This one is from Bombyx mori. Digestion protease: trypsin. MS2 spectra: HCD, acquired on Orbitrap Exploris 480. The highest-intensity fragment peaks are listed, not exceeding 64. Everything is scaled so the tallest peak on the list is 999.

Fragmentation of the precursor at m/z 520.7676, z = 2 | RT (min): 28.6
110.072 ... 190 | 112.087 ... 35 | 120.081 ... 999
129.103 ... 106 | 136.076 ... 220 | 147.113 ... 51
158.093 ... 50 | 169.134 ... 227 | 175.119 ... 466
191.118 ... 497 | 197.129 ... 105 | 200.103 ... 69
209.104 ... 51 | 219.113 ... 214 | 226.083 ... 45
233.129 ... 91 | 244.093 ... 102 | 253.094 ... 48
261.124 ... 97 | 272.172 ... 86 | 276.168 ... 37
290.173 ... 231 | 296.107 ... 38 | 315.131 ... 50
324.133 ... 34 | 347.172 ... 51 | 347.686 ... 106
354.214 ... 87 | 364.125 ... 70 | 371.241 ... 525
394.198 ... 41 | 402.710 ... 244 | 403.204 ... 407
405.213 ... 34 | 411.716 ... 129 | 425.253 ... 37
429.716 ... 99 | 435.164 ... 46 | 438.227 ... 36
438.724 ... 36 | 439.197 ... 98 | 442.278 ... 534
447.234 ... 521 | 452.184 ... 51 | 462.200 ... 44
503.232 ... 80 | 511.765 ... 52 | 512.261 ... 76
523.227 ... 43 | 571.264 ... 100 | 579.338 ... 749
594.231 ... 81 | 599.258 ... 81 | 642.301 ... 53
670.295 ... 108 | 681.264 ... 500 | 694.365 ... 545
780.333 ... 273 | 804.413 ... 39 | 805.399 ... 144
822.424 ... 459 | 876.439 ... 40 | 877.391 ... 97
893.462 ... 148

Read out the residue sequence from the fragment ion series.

In neutral form, the 2+ precursor at m/z 520.7676 has a mass of 1039.521 Da.

y ladder from the C-terminus, baseline water + proton = 19.018:
y1 175.119: +156.101 = R
y3 371.241: +196.122 = possibly P + V
y4 442.278: +71.037 = A
y5 579.338: +137.060 = H
y6 694.365: +115.027 = D
y7 822.424: +128.059 = Q
y8 893.462: +71.038 = A
Intact peptide (MH+) less the final y ion: 147.07 = F

b ions, from the N-terminus, starting at a proton (1.007):
b2 219.113: +218.106 = possibly A + F
b3 347.172: +128.059 = Q
b4 462.200: +115.028 = D
b5 599.258: +137.058 = H
b6 670.295: +71.037 = A
Subtracting water and the last b ion from MH+: 352.22 = an unassigned stretch

Partial sequence: FAQDHA[gap 196.122]R.

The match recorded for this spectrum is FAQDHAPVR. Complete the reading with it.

196.122 Da is PV, whose residues add up to 196.121.
Whole peptide: calculated 1039.520 Da, measured 1039.521.

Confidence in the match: confident
Identified fragments:
110.072  imm(H)
112.087  imm(R-NH3)
120.081  imm(F)
158.093  y1-NH3
169.134  int PV-CO
175.119  y1
191.118  a2
197.129  int PV
200.103  int AQ
209.104  int HA
219.113  b2
244.093  int QD
253.094  int DH
290.173  y5++
315.131  int AQD
324.133  int DHA
347.172  b3
347.686  y6++
354.214  y3-NH3
371.241  y3
402.710  y7-H2O++
403.204  y7-NH3++
411.716  y7++
425.253  y4-NH3
438.227  y8-H2O++
438.724  y8-NH3++
442.278  y4
447.234  y8++
462.200  b4
511.765  precursor-H2O++
571.264  a5
579.338  y5
599.258  b5
642.301  a6
670.295  b6
694.365  y6
804.413  y7-H2O
805.399  y7-NH3
822.424  y7
876.439  y8-NH3
893.462  y8